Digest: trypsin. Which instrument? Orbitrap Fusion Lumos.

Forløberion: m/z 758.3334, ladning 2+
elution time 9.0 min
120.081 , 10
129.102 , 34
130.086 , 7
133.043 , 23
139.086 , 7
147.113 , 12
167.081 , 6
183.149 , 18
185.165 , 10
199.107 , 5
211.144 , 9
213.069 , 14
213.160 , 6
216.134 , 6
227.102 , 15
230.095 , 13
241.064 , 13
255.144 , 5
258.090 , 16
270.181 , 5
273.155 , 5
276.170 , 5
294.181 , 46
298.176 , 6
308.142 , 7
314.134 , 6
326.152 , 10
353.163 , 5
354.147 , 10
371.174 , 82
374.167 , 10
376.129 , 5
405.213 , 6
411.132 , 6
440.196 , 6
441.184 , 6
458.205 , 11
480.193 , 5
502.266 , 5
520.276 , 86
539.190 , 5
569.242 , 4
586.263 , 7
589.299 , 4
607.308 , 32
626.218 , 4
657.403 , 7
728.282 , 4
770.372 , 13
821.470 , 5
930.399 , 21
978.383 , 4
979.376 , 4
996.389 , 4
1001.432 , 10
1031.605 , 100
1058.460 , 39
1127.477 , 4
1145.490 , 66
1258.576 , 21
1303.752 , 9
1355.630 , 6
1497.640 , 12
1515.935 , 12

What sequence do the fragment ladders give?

The precursor m/z of 758.3334 at charge 2+ translates to a neutral mass of 1514.652 Da.

Here is the y series, read from the C-terminus and starting from water plus a proton (19.018):
y1 147.113: +128.095 = K
y2 294.181: +147.068 = F
y4 520.276: +226.095 = a gap (could be E + P, in either order)
y5 607.308: +87.032 = S
y6 770.372: +163.064 = Y
y7 930.399: +160.027 = C(+57.02)
y8 1001.432: +71.033 = A
y9 1058.460: +57.028 = G
y10 1145.490: +87.030 = S
y11 1258.576: +113.086 = L/I
y12 1355.630: +97.054 = P
Intact peptide (MH+) less the final y ion: 160.03 = C(+57.02)

The b ladder begins at 1.007 (a proton) and is read from the N-terminus:
b2 258.090: +257.083 = a gap (could be C(+57.02) + P, or E + Q, in either order)
b3 371.174: +113.084 = L/I
b4 458.205: +87.031 = S
b 586.263: +128.058 = a gap (could be Q, or A + G, in either order)
b 996.389: +410.126 = a gap, not read here

These steps get as far as C[+57.0215]PLSGAC[+57.0215]YS{226.095}FK, leaving the gaps open. Mass does not tell L from I, so L stands for either.

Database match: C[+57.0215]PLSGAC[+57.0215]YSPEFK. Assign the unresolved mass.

PE weighs 226.095, for the gap of 226.095.
Its calculated mass is 1514.653 Da, and the precursor gives 1514.652.

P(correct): 99%
Annotated peaks:
- Imm-F, 120.081
- y1-H2O, 129.102
- y1-NH3, 130.086
- a1, 133.043
- y1, 147.113
- PL-CO internal, 183.149
- PE-CO internal, 199.107
- PL internal, 211.144
- PE internal, 227.102
- a2, 230.095
- b2, 258.090
- y2-H2O, 276.170
- y2, 294.181
- PLS internal, 298.176
- SPE internal, 314.134
- b3-H2O, 353.163
- b3, 371.174
- SGAC[+57.0215] internal, 376.129
- y3-H2O, 405.213
- C[+57.0215]YS internal, 411.132
- b4-H2O, 440.196
- b4, 458.205
- y4-H2O, 502.266
- y4, 520.276
- b6, 586.263
- y5-H2O, 589.299
- y5, 607.308
- b7-H2O, 728.282
- y6, 770.372
- y7, 930.399
- b9-H2O, 978.383
- b9, 996.389
- y8, 1001.432
- y9, 1058.460
- y10-H2O, 1127.477
- y10, 1145.490
- y11, 1258.576
- y12, 1355.630